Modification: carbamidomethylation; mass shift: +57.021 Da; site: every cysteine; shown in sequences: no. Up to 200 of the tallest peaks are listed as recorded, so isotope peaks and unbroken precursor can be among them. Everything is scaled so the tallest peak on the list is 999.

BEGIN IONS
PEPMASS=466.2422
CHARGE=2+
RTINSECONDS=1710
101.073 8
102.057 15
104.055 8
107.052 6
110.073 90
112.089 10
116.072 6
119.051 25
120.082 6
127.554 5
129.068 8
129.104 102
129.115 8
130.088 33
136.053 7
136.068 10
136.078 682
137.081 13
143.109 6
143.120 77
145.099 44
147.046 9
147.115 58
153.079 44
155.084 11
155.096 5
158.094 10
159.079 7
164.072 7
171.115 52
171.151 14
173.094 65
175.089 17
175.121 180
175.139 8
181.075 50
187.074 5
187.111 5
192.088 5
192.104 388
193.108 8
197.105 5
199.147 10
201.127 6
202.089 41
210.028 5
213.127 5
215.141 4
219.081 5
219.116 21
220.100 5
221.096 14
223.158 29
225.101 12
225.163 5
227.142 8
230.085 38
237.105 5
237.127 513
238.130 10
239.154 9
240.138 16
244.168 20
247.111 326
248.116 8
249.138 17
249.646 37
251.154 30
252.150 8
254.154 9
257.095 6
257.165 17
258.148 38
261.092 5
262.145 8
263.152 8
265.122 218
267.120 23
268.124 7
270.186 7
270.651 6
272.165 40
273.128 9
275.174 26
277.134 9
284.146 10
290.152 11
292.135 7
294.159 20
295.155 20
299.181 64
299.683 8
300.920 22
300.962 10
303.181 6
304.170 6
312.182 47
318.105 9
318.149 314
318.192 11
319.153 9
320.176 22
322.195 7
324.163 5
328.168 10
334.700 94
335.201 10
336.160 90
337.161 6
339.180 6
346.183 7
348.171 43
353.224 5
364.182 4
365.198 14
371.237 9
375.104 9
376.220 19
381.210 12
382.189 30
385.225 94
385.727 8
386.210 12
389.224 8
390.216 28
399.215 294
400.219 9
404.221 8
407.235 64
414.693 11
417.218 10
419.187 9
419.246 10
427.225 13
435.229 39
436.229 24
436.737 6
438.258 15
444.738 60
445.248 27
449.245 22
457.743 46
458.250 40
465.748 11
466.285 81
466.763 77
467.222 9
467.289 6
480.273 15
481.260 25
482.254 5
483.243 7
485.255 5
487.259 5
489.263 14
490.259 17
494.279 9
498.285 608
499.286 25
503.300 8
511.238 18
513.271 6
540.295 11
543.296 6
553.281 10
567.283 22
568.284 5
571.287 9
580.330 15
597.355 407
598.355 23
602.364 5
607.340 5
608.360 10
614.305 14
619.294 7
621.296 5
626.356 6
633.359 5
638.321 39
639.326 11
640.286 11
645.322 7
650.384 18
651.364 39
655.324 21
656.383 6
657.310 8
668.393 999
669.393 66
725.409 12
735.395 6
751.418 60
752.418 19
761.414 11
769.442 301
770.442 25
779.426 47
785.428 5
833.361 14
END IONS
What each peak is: 147.115 is y1 +K, 275.174 is y2 +Q, 404.221 is y3 +E, 567.283 is y4 +Y, 284.146 is y4²⁺, 638.321 is y5 +A, 751.418 is y6 +L, 181.075 is b1 +[+43.0058]-H, 294.159 is b2 +L, 365.198 is b3 +A, 657.310 is b5 +YE, 129.104 is y1-H2O, 130.088 is y1-NH3, 257.165 is y2-H2O, 258.148 is y2-NH3, 386.210 is y3-H2O, 621.296 is y5-NH3, 153.079 is a1, 101.073 is imm(Q), 102.057 is imm(E), 110.073 is imm(H), 136.078 is imm(Y), 137.081 is imm(Y) isotope, 568.284 is y4 isotope, 639.326 is y5 isotope, 752.418 is y6 isotope
First choice: [+43.0058]-HLAYEQK (prob. 0.40)
Measured neutral mass: 930.470 Da

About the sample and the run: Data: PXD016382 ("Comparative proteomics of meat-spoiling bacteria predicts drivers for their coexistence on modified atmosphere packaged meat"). Conditions of this sample: material: bacterial cells; medium: meat simulation medium; time: exponential growth phase. Digest: trypsin. Spectra were acquired by HCD fragmentation; the instrument was Q Exactive HF-X.